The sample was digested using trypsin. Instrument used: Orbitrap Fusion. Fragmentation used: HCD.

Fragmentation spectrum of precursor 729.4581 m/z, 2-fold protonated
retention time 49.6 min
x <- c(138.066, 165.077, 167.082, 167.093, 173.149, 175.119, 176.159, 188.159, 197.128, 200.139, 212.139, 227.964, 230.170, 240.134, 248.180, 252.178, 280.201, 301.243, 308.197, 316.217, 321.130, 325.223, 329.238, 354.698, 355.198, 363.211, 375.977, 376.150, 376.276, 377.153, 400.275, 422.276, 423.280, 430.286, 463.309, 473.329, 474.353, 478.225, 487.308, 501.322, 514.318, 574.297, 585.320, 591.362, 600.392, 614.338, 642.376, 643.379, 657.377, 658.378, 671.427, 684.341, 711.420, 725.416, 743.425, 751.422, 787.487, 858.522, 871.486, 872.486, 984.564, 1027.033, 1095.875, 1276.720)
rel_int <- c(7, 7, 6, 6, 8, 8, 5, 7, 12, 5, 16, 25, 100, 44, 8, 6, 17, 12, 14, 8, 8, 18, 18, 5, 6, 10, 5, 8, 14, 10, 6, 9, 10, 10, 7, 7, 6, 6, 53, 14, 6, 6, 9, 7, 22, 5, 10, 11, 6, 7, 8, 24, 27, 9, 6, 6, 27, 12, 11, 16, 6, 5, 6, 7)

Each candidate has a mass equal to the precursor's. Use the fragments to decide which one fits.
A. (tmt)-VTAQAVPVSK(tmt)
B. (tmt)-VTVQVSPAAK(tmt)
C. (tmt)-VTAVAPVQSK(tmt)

C
Match counts for b and y ions: 5 for A, 3 for B and 10 for C.

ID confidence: confident
Explained peaks:
* 376.276 = y1
* 463.309 = y2
* 591.362 = y3
* 787.487 = y5
* 858.522 = y6
* 329.238 = b1
* 430.286 = b2
* 501.322 = b3
* 600.392 = b4
* 671.427 = b5
* 301.243 = a1
* 473.329 = a3
* 230.170 = intact tag